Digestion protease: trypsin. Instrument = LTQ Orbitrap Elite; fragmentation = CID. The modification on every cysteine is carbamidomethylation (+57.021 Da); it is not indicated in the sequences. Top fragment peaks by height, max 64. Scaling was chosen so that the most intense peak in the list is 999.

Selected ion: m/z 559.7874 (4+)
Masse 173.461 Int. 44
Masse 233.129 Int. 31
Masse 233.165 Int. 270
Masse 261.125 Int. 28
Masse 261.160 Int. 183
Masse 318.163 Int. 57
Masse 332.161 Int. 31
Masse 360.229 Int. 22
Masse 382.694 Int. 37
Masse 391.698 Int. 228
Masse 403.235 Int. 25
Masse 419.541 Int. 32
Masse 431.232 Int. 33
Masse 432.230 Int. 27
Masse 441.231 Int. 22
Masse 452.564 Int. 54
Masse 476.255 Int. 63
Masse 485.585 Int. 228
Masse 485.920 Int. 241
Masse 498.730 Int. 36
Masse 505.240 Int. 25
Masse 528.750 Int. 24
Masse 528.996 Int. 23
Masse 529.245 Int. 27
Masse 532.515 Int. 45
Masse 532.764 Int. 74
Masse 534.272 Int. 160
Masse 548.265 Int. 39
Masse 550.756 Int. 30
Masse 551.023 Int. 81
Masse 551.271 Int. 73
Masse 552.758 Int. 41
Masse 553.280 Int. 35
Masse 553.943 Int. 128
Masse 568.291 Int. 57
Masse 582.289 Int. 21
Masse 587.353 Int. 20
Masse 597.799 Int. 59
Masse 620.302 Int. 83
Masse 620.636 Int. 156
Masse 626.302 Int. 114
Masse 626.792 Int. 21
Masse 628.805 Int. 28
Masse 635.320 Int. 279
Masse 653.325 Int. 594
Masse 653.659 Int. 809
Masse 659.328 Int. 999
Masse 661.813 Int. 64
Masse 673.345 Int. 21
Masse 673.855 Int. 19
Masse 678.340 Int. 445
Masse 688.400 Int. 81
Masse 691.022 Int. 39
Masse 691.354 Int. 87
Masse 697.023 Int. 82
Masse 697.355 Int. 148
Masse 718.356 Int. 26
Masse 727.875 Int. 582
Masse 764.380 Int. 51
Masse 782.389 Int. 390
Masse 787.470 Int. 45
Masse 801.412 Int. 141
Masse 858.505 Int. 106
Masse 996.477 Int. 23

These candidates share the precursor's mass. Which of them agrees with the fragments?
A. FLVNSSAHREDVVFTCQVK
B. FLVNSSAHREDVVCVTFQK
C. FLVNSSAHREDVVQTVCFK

The answer is A.

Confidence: secure
Fragment ions: 233.165 is a2; 261.160 is b2; 318.163 is y5^2; 360.229 is b3; 382.694 is y6-H2O^2; 391.698 is y6^2; 419.541 is b11^3; 432.230 is y7-H2O^2; 441.231 is y7^2; 452.564 is b12^3; 485.585 is b13^3; 485.920 is b13^3 iso1; 534.272 is y4; 568.291 is b15^3; 626.302 is y16^3; 628.805 is b11^2; 635.320 is y5; 659.328 is y17^3; 678.340 is b12^2; 697.023 is y18^3; 697.355 is y18^3 iso1; 727.875 is b13^2; 764.380 is y6-H2O; 782.389 is y6; 801.412 is b14^2